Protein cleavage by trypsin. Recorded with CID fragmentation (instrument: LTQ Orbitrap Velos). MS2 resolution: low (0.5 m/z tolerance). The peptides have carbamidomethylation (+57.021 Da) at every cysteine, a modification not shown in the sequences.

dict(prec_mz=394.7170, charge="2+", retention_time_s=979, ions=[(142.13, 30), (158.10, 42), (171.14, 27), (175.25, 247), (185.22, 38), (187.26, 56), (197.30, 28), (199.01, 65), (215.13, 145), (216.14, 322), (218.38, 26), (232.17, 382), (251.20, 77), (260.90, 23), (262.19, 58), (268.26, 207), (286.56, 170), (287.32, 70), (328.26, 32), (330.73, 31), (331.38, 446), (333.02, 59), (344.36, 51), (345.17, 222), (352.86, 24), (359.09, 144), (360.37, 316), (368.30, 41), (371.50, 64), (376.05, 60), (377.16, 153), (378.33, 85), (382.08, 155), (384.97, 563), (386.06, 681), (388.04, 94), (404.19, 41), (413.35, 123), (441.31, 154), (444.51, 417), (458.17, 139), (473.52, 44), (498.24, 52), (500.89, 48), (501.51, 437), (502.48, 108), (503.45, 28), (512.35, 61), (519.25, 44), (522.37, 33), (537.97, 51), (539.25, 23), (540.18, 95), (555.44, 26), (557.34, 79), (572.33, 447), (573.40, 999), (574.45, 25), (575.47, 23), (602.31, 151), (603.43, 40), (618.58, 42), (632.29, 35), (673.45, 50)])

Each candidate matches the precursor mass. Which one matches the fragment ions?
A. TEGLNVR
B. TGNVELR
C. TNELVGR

Answer: C
b and y ions that find a matching peak: 5 for A, 3 for B and 11 for C.

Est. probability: 99%
Assignments: 573.40 y5, 386.06 parent-H2O^2+, 331.38 y3, 444.51 y4, 232.17 y2, 216.14 b2, 175.25 y1, 345.17 b3, 441.31 b4-NH3, 215.13 y2-NH3, 458.17 b4, 557.34 b5, 158.10 y1-NH3, 555.44 y5-H2O, 574.45 y5 13C, 539.25 b5-H2O